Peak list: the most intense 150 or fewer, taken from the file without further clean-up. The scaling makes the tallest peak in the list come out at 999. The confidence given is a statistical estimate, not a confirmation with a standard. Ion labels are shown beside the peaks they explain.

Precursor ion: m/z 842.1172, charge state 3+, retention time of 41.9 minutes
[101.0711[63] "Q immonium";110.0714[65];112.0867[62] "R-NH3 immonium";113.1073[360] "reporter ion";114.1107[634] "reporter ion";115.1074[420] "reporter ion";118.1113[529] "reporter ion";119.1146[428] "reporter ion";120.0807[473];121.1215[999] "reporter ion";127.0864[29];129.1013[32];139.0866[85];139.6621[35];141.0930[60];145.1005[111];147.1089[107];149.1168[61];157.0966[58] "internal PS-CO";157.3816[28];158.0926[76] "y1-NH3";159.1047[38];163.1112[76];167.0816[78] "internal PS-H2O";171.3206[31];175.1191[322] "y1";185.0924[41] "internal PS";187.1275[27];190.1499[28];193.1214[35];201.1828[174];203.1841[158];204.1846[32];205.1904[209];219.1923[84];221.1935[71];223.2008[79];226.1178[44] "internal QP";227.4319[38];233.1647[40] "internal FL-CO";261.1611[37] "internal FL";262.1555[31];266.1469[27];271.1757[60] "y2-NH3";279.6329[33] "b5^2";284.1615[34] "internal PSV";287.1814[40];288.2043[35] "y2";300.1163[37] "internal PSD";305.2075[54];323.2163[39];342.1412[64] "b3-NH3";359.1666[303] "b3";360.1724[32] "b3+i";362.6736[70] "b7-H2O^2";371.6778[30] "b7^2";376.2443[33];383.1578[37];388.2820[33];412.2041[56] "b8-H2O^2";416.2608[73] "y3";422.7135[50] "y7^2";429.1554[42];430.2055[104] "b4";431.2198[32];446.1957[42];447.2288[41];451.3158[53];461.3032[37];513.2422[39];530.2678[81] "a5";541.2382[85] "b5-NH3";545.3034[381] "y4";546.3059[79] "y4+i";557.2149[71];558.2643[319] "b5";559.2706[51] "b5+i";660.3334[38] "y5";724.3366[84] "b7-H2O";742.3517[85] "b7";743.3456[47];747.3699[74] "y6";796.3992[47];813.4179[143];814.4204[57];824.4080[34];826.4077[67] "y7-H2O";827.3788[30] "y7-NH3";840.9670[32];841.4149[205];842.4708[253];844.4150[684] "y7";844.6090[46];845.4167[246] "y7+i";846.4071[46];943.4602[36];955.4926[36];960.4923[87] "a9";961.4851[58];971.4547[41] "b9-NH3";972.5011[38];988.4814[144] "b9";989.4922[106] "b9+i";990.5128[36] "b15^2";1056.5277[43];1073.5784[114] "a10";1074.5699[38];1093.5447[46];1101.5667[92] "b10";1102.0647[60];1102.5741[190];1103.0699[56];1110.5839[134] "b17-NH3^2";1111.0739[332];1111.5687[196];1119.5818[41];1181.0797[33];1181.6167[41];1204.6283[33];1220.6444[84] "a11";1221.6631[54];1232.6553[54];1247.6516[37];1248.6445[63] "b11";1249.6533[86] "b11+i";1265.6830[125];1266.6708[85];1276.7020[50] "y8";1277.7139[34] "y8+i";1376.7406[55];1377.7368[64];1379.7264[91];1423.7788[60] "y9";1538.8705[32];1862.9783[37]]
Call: RSDAQPSVFLFK[iTRAQ8plex]PSDEQLR
Probability correct: 0.99
Calculated monoisotopic mass: 2523.3388 Da | Precursor mass error: -3.6 ppm | Intensity explained: 60% | Bond coverage: 14 of 18 | Protein: Ig-like domain-containing protein (A0A8C2NQS3) | Species: Capra hircus | Precursor neutral mass: 2523.330 Da | Residues whose order the peaks leave open: R1-D3, P6-S7, V8-F9

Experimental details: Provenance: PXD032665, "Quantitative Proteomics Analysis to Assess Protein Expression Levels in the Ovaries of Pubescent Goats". Sample: Capra hircus. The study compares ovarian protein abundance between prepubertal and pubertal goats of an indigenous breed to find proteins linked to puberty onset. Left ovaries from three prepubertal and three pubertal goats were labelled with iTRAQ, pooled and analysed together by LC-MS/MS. Digestion was done with trypsin. Which instrument? Q Exactive HF.